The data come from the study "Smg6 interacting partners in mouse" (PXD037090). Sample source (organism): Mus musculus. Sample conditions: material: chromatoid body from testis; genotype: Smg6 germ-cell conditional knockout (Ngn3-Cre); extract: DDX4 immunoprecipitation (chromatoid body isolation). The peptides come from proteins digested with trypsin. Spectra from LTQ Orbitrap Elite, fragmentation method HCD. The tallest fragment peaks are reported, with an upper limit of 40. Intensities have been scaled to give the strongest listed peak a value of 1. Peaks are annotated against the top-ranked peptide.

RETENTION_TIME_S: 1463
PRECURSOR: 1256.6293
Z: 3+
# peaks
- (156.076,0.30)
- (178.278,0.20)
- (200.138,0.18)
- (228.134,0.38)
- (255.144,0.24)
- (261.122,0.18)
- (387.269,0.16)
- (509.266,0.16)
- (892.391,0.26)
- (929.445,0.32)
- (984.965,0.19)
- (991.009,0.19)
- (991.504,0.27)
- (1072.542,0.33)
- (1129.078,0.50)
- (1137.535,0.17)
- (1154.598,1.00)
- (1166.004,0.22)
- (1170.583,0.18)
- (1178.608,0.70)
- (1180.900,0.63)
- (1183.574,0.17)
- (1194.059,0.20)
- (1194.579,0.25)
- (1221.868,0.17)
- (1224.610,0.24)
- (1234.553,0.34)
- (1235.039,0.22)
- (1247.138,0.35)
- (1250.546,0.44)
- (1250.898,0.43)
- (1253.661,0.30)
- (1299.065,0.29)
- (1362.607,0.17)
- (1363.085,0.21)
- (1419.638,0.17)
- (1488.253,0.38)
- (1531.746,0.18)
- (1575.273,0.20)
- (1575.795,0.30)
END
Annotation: 929.45 -> y8, 1154.60 -> y10 +PK, 1253.66 -> y11 +V, 991.50 -> y17²⁺, 1488.25 -> y25²⁺, 1531.75 -> y26²⁺ +S, 1575.27 -> y27²⁺ +S, 228.13 -> b2 +IN, 1137.54 -> b19²⁺, 200.14 -> a2
Putative peptide: INPYMSSPC[Carbamidomethyl]HIEMILTEKEQIVPKPEEEVAQK (prob. 60%)
Neutral mass: 3766.866 Da